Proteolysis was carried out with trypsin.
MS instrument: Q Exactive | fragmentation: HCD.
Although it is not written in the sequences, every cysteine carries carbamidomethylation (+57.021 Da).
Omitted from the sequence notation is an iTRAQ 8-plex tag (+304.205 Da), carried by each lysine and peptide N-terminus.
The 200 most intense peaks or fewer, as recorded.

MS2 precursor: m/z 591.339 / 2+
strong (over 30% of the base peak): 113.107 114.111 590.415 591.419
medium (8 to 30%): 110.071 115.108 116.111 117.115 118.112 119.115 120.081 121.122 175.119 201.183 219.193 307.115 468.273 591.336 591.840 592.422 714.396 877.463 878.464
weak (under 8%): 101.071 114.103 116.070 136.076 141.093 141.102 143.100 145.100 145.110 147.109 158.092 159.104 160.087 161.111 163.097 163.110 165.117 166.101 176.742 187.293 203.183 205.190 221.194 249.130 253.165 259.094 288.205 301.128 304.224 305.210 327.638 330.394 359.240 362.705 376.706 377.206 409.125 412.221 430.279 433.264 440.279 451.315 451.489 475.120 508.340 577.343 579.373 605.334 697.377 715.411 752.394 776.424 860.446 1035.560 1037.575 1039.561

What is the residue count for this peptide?
7 residues.

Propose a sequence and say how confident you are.
YHFAALR (very strong)

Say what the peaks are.
imm(H) 110.07
tag reporter 113.11
tag reporter 114.10
tag reporter 114.11
tag reporter 115.11
tag reporter 116.11
tag reporter 117.12
tag reporter 118.11
tag reporter 119.12
tag reporter 121.12
imm(Y) 136.08
y1-NH3+ 158.09
y1+ 175.12
y2+ 288.21
whole tag 305.21
y3+ 359.24
b4++ 412.22
y4+ 430.28
a1+ 440.28
b1+ 468.27
y5+ 577.34
precursor++ 591.34
precursor++ isotope 591.84
b2+ 605.33
y6-NH3+ 697.38
y6+ 714.40
b3+ 752.39

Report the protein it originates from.
Uncharacterized protein (PCOR1329_LOCUS48528, A0ABN9UH97, Prorocentrum cordatum), residues 153 to 159; it is shared, with other genes numbering 5.

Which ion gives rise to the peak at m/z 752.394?
The annotation at m/z 752.394 is b3+, which stands for the first 3 residues (YHF), charge 1+.

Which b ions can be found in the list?
b1, b2, b3 and b4.

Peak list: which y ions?
y1, y2, y3, y4, y5 and y6.